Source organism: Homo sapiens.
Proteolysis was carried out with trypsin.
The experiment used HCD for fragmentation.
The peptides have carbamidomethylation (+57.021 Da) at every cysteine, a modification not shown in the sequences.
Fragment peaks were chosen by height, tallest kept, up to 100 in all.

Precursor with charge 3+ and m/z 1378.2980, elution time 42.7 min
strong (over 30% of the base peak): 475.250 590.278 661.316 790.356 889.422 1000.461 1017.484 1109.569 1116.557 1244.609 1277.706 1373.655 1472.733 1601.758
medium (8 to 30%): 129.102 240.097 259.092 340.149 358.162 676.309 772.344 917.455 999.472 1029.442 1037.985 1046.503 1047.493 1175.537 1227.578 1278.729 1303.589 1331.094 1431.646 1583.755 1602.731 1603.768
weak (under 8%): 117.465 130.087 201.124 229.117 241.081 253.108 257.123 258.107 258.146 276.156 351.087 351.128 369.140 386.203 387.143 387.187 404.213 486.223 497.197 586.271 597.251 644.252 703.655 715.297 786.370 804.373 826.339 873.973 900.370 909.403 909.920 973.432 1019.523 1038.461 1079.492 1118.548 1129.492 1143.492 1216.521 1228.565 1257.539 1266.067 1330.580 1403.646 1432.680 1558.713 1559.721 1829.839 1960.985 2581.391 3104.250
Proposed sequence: TKSTEEQLEEQQQQEEEVEEVEVEQVQVEADAQEK as its M+1 isotope (0.90)
Formula: C169H271N45O75; Intensity explained: 76%; Taxon: Homo sapiens; Neutral mass: 4131.872 Da (M+1 peak); Order taken from the database: T1-E6, Q14-E16, E17-E20, E34-K35
What each peak is: y2 at 276.156, y3 at 404.213, y4 at 475.250, y5 at 590.278, y6 at 661.316, y7 at 790.356, y8 at 889.422, y9 at 1017.484, y10 at 1116.557, y11 at 1244.609, y12 at 1373.655, y13 at 1472.733, y14 at 1601.758, b6 at 676.309, b7 at 804.373, b8 at 917.455, b9 at 1046.503, b10 at 1175.537, b11 at 1303.589, b12 at 1431.646, b13 at 1559.721, b16++ at 973.432, b20++ at 1216.521, b21++ at 1266.067, b22++ at 1330.580, y1-H2O at 129.102, y1-NH3 at 130.087, y2-H2O at 258.146, y3-H2O at 386.203, y3-NH3 at 387.187, y7-H2O at 772.344, y9-H2O at 999.472, y9-NH3 at 1000.461, y11-NH3 at 1227.578, y14-H2O at 1583.755, b7-H2O at 786.370, b17-NH3++ at 1029.442, b19-NH3++ at 1143.492, b21-NH3++ at 1257.539, EV-CO internal at 201.124, EV internal at 229.117, EQ-H2O internal at 240.097, EE-H2O internal at 241.081, QQ internal at 257.123, EQ internal at 258.107, EE internal at 259.092, EEV-H2O internal at 340.149, EEV internal at 358.162